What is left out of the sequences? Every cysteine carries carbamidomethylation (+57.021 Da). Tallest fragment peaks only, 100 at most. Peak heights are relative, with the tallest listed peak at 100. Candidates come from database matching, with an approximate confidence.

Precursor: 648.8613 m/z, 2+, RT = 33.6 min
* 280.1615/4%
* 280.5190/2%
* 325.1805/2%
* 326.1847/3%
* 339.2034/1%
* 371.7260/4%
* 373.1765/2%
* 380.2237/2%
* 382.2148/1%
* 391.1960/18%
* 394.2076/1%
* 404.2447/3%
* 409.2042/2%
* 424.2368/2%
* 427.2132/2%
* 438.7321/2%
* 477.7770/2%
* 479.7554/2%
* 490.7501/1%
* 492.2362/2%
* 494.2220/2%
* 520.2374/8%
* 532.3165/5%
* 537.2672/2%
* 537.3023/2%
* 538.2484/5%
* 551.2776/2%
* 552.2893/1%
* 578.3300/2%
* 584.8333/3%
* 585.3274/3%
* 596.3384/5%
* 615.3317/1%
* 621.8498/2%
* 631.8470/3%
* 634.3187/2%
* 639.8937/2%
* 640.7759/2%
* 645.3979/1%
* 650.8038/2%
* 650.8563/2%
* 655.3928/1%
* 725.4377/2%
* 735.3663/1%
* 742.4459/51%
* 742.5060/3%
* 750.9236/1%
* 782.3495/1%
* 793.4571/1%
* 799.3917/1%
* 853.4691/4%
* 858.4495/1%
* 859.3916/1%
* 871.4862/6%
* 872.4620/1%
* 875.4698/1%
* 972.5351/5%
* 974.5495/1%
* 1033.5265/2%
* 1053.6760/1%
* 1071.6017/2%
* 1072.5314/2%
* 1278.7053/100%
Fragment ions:
- 404.2447: y4
- 532.3165: y5 +Q
- 645.3979: y6 +L
- 742.4459: y7 +P
- 371.7260: y7^2
- 871.4862: y8 +E
- 972.5351: y9 +T
- 1071.6017: y10 +V
- 584.8333: y11^2 +P
- 853.4691: y8-H2O
- 409.2042: b4-NH3
- 537.2672: b5-H2O
- 538.2484: b5-NH3
- 634.3187: b6-H2O
- 875.4698: b8-H2O
- 1033.5265: b10-H2O
- 339.2034: int(PLQ)
- 596.3384: int(PLQTGV)
Best match: QPVTEPLQTGVK
ID confidence: 99%
Molecular formula: C57H97N15O19
Theoretical neutral mass: 1295.7085 Da
Share of listed intensity explained: 35%
Measured neutral mass: 1295.708 Da
Order not fixed by the main ion series: T9-K12

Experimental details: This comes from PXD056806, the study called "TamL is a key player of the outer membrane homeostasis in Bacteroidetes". This sample is of Flavobacterium johnsoniae origin. Recorded for this sample: medium: CYE medium. Proteolytic enzyme: trypsin. Analysis was carried out on timsTOF Pro.